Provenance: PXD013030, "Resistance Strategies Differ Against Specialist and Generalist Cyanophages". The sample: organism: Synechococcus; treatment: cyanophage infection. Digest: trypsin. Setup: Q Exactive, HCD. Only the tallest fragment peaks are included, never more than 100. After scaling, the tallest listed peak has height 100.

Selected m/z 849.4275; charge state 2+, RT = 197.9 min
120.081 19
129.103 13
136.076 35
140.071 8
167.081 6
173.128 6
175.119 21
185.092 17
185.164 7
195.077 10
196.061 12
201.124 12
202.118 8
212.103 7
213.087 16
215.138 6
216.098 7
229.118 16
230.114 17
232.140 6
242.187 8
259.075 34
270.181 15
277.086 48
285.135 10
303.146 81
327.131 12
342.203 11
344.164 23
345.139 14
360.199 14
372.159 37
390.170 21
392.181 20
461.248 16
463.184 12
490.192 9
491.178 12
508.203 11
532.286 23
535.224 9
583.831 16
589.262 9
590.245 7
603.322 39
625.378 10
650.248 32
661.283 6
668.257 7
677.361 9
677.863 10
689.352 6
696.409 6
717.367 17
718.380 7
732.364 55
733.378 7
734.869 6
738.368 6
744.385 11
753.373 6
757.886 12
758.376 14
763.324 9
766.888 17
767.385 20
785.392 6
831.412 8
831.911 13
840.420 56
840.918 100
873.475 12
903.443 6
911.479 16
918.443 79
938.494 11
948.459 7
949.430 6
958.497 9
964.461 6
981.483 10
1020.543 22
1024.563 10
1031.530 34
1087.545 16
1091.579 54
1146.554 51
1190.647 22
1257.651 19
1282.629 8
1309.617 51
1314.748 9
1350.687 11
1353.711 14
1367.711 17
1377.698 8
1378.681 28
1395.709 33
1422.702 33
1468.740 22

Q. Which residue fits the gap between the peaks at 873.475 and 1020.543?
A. It works out to 147.068, which fits phenylalanine (F) (residue mass 147.068).

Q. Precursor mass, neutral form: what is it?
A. The calculation (m/z − 1.00728) × 2 returns 1696.840 Da.

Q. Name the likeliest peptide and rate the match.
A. QTDYVAFRPFGIHF
Est. probability: 99%

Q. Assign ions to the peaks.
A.
ion	m/z
y2 +HF	303.146
y6	717.367
y7 +R	873.475
y8 +F	1020.543
y9 +A	1091.579
y10 +V	1190.647
y11 +Y	1353.711
y11^2	677.361
y12 +D	1468.740
y12^2	734.869
y13^2 +T	785.392
b2 +QT	230.114
b3 +D	345.139
b4 +Y	508.203
b8	981.483
b11 +PFG	1282.629
b12 +I	1395.709
b13^2 +H	766.888
y2-H2O	285.135
b2-H2O	212.103
b2-NH3	213.087
b3-H2O	327.131
b4-H2O	490.192
b4-NH3	491.178
b5-H2O	589.262
b5-NH3	590.245
b6-NH3	661.283
b8-NH3	964.461
b12-H2O	1377.698
b12-NH3	1378.681
b12-H2O^2	689.352
b13-H2O^2	757.886
b13-NH3^2	758.376
a2	202.118
a12	1367.711
prec-H2O^2	840.420
prec-NH3^2	840.918
imm F	120.081
imm Y	136.076
y11^2+i	677.863
b13^2+i	767.385
Probable co-eluting peptide: EM[Oxidation]IYDLWEAATGQR [z=2] - y1 175.119, b2 277.086, y3 360.199, b3 390.170, y4 461.248, y5 532.286, y6 603.322, b5 668.257, y7 732.364, y8 918.443, y9 1031.530, y10 1146.554, y11 1309.617, y12 1422.702